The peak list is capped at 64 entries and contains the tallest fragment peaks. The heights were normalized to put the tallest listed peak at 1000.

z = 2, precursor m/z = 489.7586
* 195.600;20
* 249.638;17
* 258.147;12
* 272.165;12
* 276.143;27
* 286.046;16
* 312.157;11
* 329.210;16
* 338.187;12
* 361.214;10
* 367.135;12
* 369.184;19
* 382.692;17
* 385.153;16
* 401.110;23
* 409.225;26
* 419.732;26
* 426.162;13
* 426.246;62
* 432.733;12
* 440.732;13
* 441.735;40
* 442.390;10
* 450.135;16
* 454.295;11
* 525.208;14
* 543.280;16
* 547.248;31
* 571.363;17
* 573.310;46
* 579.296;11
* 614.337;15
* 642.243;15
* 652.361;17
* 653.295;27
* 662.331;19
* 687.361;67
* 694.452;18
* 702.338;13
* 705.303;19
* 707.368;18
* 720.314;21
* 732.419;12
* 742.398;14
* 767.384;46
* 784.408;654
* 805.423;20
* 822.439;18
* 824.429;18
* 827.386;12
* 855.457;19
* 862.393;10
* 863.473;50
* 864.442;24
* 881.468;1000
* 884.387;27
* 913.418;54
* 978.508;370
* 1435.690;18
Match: PPPNFPGPR (confidence 99%)
Formula: C46H67N13O11 | Calculated monoisotopic mass: 977.5083 Da | Precursor error: -5.8 ppm | Share of listed intensity explained: 60% | Bonds covered: 5 of 8 | Cleavage: one end was not made by the enzyme | Residues whose order the peaks leave open: P6-R9
Ion assignments:
881.468,y8
784.408,y7
687.361,y6
426.246,y4
573.310,y5
767.384,y7-NH3
409.225,y4-NH3
864.442,y8-NH3

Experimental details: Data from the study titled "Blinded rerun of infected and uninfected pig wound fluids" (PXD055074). In terms of species, the sample is from Sus scrofa domesticus. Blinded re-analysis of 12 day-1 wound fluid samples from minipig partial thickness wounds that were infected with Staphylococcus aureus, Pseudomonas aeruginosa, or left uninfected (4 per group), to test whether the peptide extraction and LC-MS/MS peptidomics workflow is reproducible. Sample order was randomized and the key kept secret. Conditions of this sample: material: wound fluid from dressing; time: 24 hours post infection (day 1); extract: endogenous peptides (30 kDa filtrate). Proteins were cut into peptides with trypsin. Mass spectrometer used: timsTOF HT.